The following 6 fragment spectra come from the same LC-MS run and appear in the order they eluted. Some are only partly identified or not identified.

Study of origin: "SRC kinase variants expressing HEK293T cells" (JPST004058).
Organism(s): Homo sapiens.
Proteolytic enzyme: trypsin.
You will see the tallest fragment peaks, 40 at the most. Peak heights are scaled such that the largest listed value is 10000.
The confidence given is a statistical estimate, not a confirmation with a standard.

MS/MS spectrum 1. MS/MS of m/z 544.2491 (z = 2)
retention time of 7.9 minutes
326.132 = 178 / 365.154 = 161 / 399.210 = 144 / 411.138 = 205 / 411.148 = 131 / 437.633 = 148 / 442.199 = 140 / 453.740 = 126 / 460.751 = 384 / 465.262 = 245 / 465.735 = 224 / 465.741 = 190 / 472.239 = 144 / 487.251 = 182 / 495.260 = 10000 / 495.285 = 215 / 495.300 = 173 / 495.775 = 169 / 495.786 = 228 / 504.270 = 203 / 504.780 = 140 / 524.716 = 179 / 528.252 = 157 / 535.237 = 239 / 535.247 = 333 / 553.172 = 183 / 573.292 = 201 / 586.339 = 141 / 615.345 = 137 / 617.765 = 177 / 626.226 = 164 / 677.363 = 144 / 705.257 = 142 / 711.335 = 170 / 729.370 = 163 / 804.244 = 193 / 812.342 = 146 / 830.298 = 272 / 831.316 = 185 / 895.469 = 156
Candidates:
1) S(ph)RSSQLSSR | favoured, 80%
2) SRS(ph)SQLSSR | outside chance, 10%
Fragment matches (top candidate):
411.138,b3
460.751,y8^2+
495.260,precursor-H3PO4^2+
528.252,b5-H3PO4
535.247,precursor-H2O^2+
573.292,y5-NH3
626.226,b5
677.363,y6

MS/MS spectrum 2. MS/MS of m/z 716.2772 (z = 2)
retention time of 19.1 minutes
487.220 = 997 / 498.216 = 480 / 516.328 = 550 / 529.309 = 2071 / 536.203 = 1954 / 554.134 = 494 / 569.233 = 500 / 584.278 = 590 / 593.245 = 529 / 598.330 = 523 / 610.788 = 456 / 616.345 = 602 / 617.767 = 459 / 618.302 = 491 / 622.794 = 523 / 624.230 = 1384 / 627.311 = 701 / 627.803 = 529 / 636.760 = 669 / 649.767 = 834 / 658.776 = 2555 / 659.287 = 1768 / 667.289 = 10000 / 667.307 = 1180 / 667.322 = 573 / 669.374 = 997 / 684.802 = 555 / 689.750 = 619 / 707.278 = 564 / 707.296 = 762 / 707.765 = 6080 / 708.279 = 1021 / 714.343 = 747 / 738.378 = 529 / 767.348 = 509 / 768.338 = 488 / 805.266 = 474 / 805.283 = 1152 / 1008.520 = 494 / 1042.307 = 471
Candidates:
1) C(cam)SLHS(ph)AS(ph)PASVR | probable, 90%
Modified residues: carbamidomethylation on C1, phosphorylation on S5 and phosphorylation on S7
Molecular formula: C51H88N18O24P2S
Theoretical neutral mass: 1430.5415 Da
Mass error: -1.1 ppm
Intensity explained: 53%
Order not shown by the fragments: C1-L3, A6-S7, P8-R12
Fragment matches:
487.220,y9-H3PO4^2+
498.216,b4
529.309,y5
536.203,y9^2+
598.330,y6-H3PO4
667.289,precursor-H3PO4^2+
669.374,y7-H3PO4
707.278,precursor-H2O^2+
707.765,precursor-NH3^2+
767.348,y7
805.266,b7-H3PO4

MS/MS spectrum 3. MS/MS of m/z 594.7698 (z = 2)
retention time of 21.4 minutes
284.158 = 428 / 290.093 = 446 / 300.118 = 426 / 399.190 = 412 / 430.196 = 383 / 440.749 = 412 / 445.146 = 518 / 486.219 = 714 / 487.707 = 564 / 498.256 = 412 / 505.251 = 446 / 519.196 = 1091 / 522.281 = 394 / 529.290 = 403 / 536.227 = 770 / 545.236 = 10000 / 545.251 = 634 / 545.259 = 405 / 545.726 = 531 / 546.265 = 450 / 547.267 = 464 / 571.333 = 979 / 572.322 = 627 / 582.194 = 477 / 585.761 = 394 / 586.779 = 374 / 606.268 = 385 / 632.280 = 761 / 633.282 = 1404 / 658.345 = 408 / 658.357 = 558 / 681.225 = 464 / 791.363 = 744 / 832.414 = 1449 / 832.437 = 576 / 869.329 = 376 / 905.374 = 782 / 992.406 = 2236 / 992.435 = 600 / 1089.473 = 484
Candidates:
1) VPSDSAITY(ph)R | secure, 99%
Modified residues: phosphorylation on Y9
Molecular formula: C48H78N13O20P
Theoretical neutral mass: 1187.5224 Da
Mass error: +2.3 ppm
Intensity explained: 54%
Order not shown by the fragments: T8-R10
Fragment matches:
284.158,b3
300.118,int(PSD)
399.190,b4
486.219,b5
487.707,y8-H2O^2+
519.196,y3
536.227,y9-H2O^2+
545.236,y9^2+
585.761,precursor-H2O^2+
632.280,y4
905.374,y7
992.406,y8

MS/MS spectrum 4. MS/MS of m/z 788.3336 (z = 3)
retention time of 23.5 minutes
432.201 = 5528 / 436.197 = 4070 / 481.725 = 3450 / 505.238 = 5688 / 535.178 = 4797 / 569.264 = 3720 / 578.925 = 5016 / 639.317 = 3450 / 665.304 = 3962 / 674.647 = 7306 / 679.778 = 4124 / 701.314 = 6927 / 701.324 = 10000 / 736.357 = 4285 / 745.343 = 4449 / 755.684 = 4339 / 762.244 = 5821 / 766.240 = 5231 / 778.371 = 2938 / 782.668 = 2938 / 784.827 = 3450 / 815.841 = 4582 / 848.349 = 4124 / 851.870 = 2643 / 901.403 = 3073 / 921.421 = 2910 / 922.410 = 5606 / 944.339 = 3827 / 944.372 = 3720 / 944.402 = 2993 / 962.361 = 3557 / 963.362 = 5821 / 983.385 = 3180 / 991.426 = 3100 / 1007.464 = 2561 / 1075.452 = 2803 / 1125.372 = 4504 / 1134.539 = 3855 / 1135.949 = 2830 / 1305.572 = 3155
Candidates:
1) EQS(ph)HAEISPPAESGQAVEEC(cam)K | probable, 85%
2) EQSHAEIS(ph)PPAESGQAVEEC(cam)K | outside chance, 5%
Modified residues: phosphorylation on S3 and carbamidomethylation on C20
Molecular formula: C93H148N27O41PS
Theoretical neutral mass: 2361.9784 Da
Mass error: +0.2 ppm
Intensity explained: 24%
Order not shown by the fragments: E1-H4, A5-E6, I7-S8, P9-E12, S13-G14, Q15-K21
Fragment matches (top candidate):
432.201,y7^2+
701.324,y13^2+
755.684,precursor-H3PO4^3+
762.244,b6
782.668,precursor-NH3^3+
901.403,y17^2+
944.339,b8-H2O
962.361,b8
1007.464,y9

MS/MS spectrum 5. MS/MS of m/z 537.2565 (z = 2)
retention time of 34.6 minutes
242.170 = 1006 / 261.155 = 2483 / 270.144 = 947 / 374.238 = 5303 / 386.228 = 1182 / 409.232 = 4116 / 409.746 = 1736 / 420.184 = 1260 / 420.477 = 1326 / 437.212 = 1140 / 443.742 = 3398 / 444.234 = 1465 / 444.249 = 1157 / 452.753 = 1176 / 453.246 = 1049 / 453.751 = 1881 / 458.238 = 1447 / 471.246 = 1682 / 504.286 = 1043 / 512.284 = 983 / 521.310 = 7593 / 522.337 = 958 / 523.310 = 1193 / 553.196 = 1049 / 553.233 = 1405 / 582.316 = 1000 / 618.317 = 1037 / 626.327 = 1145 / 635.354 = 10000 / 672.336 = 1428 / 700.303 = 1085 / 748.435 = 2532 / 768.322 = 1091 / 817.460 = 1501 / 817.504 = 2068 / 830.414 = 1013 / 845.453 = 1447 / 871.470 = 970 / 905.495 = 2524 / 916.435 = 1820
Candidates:
1) ASS(ph)LNFLNK | probable, 85%
2) AS(ph)SLNFLNK | outside chance, 15%
Modified residues: phosphorylation on S3
Molecular formula: C44H73N12O17P
Theoretical neutral mass: 1072.4954 Da
Mass error: +2.8 ppm
Intensity explained: 48%
Order not shown by the fragments: A1-S3, N8-K9
Fragment matches (top candidate):
261.155,y2
374.238,y3
409.232,y7-H3PO4^2+
452.753,y8-H3PO4^2+
504.286,y4-NH3
521.310,y4
553.196,b5
618.317,y5-NH3
635.354,y5
748.435,y6
817.460,y7-H3PO4

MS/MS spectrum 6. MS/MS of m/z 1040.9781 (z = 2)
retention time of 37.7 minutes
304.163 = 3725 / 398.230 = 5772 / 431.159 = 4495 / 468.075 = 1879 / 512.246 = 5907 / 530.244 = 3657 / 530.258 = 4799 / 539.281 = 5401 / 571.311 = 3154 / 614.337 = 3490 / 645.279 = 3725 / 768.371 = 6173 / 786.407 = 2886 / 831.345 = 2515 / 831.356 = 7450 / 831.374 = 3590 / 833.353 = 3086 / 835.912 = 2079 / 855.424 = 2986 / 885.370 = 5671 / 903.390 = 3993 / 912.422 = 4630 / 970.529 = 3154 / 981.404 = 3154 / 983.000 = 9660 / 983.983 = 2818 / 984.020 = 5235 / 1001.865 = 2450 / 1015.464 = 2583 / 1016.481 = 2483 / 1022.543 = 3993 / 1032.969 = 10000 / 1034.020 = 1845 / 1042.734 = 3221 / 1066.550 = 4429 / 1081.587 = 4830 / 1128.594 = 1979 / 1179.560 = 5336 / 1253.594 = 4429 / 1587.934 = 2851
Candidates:
1) AAVQELSSS(ph)ILAGEDPEER | uncertain, 40%
2) AAVQELSS(ph)SILAGEDPEER | outside chance, 25%
3) AAVQELS(ph)SSILAGEDPEER | outside chance, 20%
Fragment matches (top candidate):
304.163,y2
512.246,y4-H2O
530.258,y4
645.279,y5
786.407,b8
831.345,y7
855.424,b9-H3PO4
885.370,y8-NH3
1015.464,y9
1081.587,b11-H3PO4
1179.560,b11